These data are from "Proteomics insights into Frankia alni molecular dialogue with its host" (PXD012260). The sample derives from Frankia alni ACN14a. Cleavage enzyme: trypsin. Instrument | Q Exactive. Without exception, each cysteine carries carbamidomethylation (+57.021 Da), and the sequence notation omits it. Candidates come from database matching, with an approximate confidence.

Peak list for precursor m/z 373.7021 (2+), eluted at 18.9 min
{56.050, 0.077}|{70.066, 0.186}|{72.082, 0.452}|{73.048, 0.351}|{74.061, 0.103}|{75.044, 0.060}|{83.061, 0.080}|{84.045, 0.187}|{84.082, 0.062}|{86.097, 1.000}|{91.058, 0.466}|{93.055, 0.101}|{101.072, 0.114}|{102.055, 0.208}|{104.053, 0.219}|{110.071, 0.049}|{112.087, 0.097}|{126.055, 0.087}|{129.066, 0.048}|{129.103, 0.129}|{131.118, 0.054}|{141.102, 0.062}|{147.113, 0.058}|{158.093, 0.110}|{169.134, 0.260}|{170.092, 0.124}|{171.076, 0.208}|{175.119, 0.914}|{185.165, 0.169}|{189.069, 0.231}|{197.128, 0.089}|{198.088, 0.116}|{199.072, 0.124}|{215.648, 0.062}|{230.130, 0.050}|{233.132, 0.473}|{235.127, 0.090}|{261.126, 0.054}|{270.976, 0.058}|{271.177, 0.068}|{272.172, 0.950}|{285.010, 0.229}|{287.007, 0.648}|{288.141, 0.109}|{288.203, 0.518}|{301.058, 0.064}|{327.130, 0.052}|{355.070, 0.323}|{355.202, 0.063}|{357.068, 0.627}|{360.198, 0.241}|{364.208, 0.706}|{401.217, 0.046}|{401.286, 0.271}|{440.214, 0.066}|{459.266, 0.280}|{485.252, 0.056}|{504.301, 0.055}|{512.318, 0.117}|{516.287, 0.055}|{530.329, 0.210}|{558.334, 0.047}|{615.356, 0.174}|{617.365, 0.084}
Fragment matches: 175.119 = y1+, 360.198 = y4+, 459.266 = y5+, 558.334 = y6+, 615.356 = y7+, 189.069 = b2+, 158.093 = y1-NH3+, 72.082 = immonium V, 104.053 = immonium M, 112.087 = immonium R-NH3
Peptide: MGVVGAGR
Reliability: 99%
Close rivals: nothing close
Calculated mass: 745.3905 Da
Precursor mass error: -1.1 ppm
Explained intensity: 21%
Cleavages seen: 5 of 7
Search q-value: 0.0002
Source protein: Esterase/lipase/thioesterase (FRAAL1962, Q0RPC1)
Residues: 105-112
Measured neutral mass: 745.390 Da
Order not fixed by the main ion series: G5-G7